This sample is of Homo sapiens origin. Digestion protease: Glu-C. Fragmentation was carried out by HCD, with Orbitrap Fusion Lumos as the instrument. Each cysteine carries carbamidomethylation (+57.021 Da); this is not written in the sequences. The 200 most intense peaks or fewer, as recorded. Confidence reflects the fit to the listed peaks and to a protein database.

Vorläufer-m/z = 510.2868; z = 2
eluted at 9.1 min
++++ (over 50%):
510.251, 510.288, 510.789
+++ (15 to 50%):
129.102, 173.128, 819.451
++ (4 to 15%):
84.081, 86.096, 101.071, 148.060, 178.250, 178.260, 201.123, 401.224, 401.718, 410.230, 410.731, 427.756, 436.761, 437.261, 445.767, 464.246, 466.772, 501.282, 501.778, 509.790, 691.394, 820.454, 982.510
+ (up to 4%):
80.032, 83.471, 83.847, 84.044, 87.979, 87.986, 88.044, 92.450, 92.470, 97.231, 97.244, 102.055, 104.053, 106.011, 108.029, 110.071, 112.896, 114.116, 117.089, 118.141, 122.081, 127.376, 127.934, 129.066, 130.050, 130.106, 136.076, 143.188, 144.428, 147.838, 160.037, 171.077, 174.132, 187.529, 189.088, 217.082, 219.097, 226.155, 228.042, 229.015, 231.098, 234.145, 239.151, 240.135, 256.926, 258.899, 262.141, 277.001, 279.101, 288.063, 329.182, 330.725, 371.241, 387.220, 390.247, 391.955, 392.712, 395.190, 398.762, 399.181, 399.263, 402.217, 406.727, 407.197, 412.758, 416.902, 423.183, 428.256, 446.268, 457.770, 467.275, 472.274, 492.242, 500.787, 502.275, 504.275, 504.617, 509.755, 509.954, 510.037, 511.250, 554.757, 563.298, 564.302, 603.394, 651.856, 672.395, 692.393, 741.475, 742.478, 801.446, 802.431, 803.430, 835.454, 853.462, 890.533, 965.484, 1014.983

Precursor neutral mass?
A neutral mass of 1018.559 Da follows from (m/z − 1.00728) × 2.

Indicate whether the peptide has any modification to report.
The answer is no.

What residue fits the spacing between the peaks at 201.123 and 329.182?
Gap: 128.059 | Match: glutamine (Q) | Residue mass: 128.059

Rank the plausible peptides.
SLQKRKME (confidence 99%)

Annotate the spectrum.
84.044 immonium E-18 | 84.081 immonium K-17 | 86.096 immonium L/I | 101.071 immonium Q | 102.055 immonium E | 104.053 immonium M | 130.050 y1-18 | 148.060 y1 | 173.128 a2 | 174.132 a2 isotope | 201.123 b2 | 279.101 y2 | 329.182 b3 | 371.241 b6(2+) | 401.224 y6-18(2+) | 401.718 y6-17(2+) | 402.217 y6-17(2+) isotope | 407.197 y3 | 410.230 y6(2+) | 410.731 y6(2+) isotope | 427.756 b7-18(2+) | 428.256 b7-18(2+) isotope | 436.761 b7(2+) | 437.261 b7(2+) isotope | 457.770 y7-18(2+) | 466.772 y7(2+) | 467.275 y7(2+) isotope | 501.282 prec-18(2+) | 501.778 prec-17(2+) | 502.275 prec-17(2+) isotope | 510.288 prec(2+) | 510.789 prec(2+) isotope | 563.298 y4 | 564.302 y4 isotope | 691.394 y5 | 692.393 y5 isotope | 741.475 b6 | 742.478 b6 isotope | 801.446 y6-18 | 802.431 y6-17 | 803.430 y6-17 isotope | 819.451 y6 | 820.454 y6 isotope

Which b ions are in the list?
b2, b3, b6 and b7.